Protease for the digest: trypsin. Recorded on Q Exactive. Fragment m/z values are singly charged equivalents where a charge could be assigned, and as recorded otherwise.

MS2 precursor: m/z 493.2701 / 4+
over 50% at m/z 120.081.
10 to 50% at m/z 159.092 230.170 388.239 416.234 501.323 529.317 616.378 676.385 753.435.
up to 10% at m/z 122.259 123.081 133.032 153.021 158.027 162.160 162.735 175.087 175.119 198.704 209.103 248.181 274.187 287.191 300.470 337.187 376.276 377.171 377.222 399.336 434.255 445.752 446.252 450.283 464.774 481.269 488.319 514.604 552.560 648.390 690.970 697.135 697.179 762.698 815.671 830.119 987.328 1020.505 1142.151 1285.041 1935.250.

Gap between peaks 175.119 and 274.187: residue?
The interval measures 99.068 and matches valine (V), residue mass 99.068.

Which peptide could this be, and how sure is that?
(tmt)-GELFFWAHHQLTVR
Confidence: very strong, 99%

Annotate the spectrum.
* 120.08 = immonium F
* 159.09 = immonium W
* 175.12 = y1
* 209.10 = int(AH)
* 230.17 = cleaved tag
* 274.19 = y2
* 287.19 = b1
* 377.22 = y6++
* 388.24 = a2
* 416.23 = b2
* 445.75 = y7++
* 481.27 = y8++
* 488.32 = y4
* 501.32 = a3
* 529.32 = b3
* 616.38 = y5
* 648.39 = a4
* 676.39 = b4
* 753.44 = y6

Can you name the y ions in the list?
y1, y2, y4, y5, y6, y7 and y8.